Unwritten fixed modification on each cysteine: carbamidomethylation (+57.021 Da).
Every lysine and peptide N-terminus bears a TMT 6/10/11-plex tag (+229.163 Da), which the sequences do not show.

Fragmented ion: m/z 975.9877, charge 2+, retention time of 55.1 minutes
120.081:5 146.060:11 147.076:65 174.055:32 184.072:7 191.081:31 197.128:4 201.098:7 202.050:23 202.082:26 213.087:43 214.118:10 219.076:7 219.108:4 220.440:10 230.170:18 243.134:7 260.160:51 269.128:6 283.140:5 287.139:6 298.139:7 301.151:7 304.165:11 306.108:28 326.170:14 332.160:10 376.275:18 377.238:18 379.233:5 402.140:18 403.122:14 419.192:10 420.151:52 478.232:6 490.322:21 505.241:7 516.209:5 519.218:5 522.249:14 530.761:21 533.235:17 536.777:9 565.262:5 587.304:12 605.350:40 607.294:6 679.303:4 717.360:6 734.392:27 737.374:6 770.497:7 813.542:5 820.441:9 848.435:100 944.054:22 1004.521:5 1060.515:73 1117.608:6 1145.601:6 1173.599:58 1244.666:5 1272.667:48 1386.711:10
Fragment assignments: F immonium = 120.081, y1 = 147.076, int. NS-H2O = 184.072, int. NS = 202.082, int. PD = 213.087, int. VN = 214.118, intact tag = 230.170, y2-NH3 = 243.134, y2 = 260.160, int. VNS-H2O = 283.140, int. VNS = 301.151, int. W(diox)L-CO = 304.165, int. SW(diox) = 306.108, int. PDL = 326.170, int. W(diox)L = 332.160, b1 = 377.238, int. NSW(diox)-H2O = 402.140, int. SW(diox)L = 419.192, int. NSW(diox) = 420.151, y3 = 478.232, b2 = 490.322, int. VNSW(diox) = 519.218, int. NSW(diox)L = 533.235, y4 = 565.262, b3 = 605.350, y5 = 679.303, b4 = 734.392, a5 = 820.441, b5 = 848.435, b7 = 1060.515, a8 = 1145.601, b8 = 1173.599, a9 = 1244.666, b9 = 1272.667, b10 = 1386.711
Rank 1: FIDENPDLVNSW(diox)LQ (probable)
Calculated monoisotopic mass: 1949.9574 Da | Cleavages seen: 12 of 13 | From protein: Glycine betaine ABC transporter substrate-binding protein (DQK91_03140, A0A6P1ZJF1) | Measured neutral mass: 1949.961 Da | Residues the ladder does not order: P6-D7

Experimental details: The sample originates from Oceanidesulfovibrio marinus. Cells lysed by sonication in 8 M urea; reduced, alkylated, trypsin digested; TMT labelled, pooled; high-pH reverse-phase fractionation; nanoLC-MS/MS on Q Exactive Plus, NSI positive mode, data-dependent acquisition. Sample conditions: run type: fraction series; strain: CS1; material: cells. Digestion: trypsin. Spectra were acquired by HCD fragmentation; the instrument was Q Exactive Plus.